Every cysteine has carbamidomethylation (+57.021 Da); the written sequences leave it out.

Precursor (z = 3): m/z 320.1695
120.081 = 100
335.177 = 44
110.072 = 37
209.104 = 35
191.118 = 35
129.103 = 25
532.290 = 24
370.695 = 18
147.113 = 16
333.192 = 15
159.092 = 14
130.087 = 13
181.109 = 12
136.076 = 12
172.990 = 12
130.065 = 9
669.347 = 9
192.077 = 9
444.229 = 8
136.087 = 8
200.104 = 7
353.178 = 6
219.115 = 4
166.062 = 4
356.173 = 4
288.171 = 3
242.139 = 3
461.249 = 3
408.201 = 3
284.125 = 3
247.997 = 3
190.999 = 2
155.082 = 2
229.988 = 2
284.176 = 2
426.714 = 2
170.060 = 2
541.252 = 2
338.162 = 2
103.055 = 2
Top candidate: AFAHAQWK
Assignment confidence: high, 99%
Modified residues: none; Calculated mass: 957.4821 Da; Intensity explained: 82%; Backbone bonds with an ion: 7 of 7; Precursor neutral mass: 957.487 Da
Peaks accounted for: {"110.072": "Imm-H", "120.081": "Imm-F", "129.103": "y1-H2O", "130.087": "y1-NH3", "147.113": "y1", "159.092": "Imm-W", "181.109": "int. AH-CO", "191.118": "a2", "200.104": "int. AQ", "209.104": "int. AH", "219.115": "b2", "333.192": "y2", "335.177": "y5 2+", "356.173": "int. FAH", "370.695": "y6 2+", "408.201": "int. AHAQ", "444.229": "y7 2+", "461.249": "y3", "532.290": "y4", "669.347": "y5"}

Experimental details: The sample under study is from Homo sapiens. Sample details: method: Q Exactive, LC-MS/MS. The proteins had been digested by trypsin. Dissociation method: HCD.